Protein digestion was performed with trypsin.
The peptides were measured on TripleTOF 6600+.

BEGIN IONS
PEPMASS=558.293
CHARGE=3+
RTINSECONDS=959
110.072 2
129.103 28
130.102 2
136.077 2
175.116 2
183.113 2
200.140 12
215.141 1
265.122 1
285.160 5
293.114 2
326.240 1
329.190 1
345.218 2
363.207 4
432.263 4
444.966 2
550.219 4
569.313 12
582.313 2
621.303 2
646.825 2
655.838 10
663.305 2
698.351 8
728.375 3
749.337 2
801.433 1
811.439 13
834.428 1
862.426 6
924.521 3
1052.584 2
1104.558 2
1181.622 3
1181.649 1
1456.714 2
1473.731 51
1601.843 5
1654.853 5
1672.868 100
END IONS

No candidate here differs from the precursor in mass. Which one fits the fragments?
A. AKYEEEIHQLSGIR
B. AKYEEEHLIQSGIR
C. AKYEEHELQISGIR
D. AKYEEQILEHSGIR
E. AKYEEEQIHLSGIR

The answer is AKYEEQILEHSGIR, option D. In terms of matched b and y ions, the counts are 12 for A, 12 for B, 12 for C, 20 for D and 12 for E.

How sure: confident, 99%
Identified fragments: 175.116 is y1, 345.218 is y3, 432.263 is y4, 569.313 is y5, 285.160 is y5²⁺, 698.351 is y6, 811.439 is y7, 924.521 is y8, 1052.584 is y9, 1181.622 is y10, 655.838 is y11²⁺, 1473.731 is y12, 1601.843 is y13, 801.433 is y13²⁺, 200.140 is b2, 363.207 is b3, 749.337 is b6, 862.426 is b7, 1104.558 is b9, 621.303 is b10²⁺, 582.313 is y10-H2O²⁺, 646.825 is y11-H2O²⁺, 1456.714 is y12-NH3, 728.375 is y12-H2O²⁺, 183.113 is b2-NH3, 834.428 is a7, 1672.868 is prec, 293.114 is int(YE), 110.072 is imm(H), 136.077 is imm(Y)